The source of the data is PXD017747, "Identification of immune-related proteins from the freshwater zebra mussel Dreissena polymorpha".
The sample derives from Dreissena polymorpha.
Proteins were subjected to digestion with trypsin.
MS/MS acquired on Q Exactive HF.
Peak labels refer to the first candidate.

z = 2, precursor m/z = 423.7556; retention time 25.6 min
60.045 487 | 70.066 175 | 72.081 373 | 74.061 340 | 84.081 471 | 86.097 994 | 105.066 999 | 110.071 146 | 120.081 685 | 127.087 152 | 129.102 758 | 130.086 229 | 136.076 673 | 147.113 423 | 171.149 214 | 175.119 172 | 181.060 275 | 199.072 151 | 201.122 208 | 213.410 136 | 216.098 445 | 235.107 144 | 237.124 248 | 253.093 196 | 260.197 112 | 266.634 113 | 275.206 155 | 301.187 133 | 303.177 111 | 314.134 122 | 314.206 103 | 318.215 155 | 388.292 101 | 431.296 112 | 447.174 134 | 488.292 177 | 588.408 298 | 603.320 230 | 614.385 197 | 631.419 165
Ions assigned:
86.097 → Imm-L/I
129.102 → y1-H2O
60.045 → a1
84.081 → Imm-K-NH3
216.098 → b2
147.113 → y1
130.086 → y1-NH3
614.385 → y5-NH3
631.419 → y5
318.215 → y2
199.072 → b2-NH3
301.187 → y2-NH3
431.296 → y3
314.206 → internal SLL
Proposed sequence: SQSLLK[Carbamyl]K, 0.85; or something unlisted, 0.15
Calculated monoisotopic mass: 845.4971 Da
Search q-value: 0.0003
Observed mass: 845.497 Da
Residues whose order the peaks leave open: S1-Q2, S3-L4